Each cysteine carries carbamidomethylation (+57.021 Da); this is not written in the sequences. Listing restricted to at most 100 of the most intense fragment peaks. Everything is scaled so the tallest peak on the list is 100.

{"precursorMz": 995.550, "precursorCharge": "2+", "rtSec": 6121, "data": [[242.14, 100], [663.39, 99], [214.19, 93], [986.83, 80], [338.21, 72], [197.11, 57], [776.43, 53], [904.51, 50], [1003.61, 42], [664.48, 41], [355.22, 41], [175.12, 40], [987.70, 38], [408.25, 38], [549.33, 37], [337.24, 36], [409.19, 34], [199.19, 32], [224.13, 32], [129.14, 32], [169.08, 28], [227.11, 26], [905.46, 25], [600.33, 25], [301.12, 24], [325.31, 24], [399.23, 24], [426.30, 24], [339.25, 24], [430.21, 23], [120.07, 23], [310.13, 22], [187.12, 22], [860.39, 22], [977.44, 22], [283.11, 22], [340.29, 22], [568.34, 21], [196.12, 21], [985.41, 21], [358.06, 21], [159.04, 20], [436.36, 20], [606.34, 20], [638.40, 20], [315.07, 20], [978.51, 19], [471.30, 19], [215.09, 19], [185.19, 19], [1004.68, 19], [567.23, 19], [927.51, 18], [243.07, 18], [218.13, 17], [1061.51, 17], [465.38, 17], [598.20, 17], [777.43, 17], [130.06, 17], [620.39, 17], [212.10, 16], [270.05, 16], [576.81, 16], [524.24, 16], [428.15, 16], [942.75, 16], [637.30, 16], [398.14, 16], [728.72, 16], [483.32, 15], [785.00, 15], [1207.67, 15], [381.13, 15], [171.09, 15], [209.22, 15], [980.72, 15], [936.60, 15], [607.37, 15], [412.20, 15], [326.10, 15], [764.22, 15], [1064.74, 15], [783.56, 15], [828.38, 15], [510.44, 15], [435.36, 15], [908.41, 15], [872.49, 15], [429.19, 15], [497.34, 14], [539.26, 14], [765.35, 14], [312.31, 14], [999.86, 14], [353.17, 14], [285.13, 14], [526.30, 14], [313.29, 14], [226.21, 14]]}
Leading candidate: QIIAGTAQGFVQLGGNFLR
Reliability: high, 99%
Explained intensity: 44% | Cleavages seen: 13 of 18
Fragment assignments:
175.12: y1
435.36: y3
549.33: y4
606.34: y5
663.39: y6
776.43: y7
904.51: y8
1003.61: y9
1207.67: y11
242.14: b2
355.22: b3
426.30: b4
483.32: b5
224.13: b2-H2O
337.24: b3-H2O
338.21: b3-NH3
408.25: b4-H2O
465.38: b5-H2O
567.23: b6-NH3
637.30: b7-H2O
638.40: b7-NH3
214.19: a2
986.83: prec-H2O++
120.07: F immonium
664.48: y6 iso1
777.43: y7 iso1
905.46: y8 iso1
1004.68: y9 iso1

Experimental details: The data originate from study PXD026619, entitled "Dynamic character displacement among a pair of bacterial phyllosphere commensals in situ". The study covers Rhizobium sp. Leaf68 and Sphingomonas sp. Leaf257. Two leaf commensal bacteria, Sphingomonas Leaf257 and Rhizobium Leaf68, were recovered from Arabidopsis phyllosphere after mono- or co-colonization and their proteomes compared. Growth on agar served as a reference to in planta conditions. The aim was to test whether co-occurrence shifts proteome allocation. Digestion was done with trypsin. Instrument: Orbitrap Fusion (fragmentation by HCD). Low-resolution MS/MS; allow 0.5 m/z on fragment masses.